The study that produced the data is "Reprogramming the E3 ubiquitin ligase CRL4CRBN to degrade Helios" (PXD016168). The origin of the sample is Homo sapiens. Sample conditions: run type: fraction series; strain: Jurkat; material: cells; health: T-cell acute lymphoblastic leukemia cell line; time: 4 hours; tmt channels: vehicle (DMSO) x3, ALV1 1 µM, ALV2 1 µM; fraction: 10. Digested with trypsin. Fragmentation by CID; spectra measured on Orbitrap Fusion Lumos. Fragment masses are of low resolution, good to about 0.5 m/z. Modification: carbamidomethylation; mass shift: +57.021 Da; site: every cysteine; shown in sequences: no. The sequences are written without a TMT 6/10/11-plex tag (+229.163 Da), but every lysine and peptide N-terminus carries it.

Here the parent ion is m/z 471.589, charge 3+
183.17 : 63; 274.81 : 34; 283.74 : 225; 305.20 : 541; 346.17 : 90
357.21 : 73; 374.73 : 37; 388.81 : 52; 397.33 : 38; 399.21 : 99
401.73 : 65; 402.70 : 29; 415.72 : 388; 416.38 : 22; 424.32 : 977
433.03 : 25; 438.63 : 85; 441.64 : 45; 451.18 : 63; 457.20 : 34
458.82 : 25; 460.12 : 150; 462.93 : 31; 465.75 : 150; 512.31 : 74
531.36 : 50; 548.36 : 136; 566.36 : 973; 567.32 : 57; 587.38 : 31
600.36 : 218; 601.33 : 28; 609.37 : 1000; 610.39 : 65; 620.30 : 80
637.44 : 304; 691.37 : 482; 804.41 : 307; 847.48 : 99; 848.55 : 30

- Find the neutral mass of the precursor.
  From (m/z − 1.00728) × 3 we get 1411.745 Da.

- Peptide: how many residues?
  10 residues long.

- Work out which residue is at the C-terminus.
  Arginine (R).

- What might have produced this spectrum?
  * VSDCIPLSHR (prob. 99%)

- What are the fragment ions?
  399.21 (y_3 +SHR), 512.31 (y_4 +L), 609.37 (y_5 +P), 305.20 (y_5++), 416.38 (b_2 +VS), 531.36 (b_3 +D), 691.37 (b_4 +C), 346.17 (b_4++), 804.41 (b_5 +I), 451.18 (b_6++ +P), 620.30 (b_9++ +LSH), 465.75 (parent-H2O+++), 610.39 (y_5 M+1)

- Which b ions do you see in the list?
  b2, b3, b4, b5, b6 and b9.

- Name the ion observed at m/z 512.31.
  m/z 512.31 = y_4; the last 4 residues (LSHR), charge 1+.

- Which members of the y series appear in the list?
  y3, y4 and y5.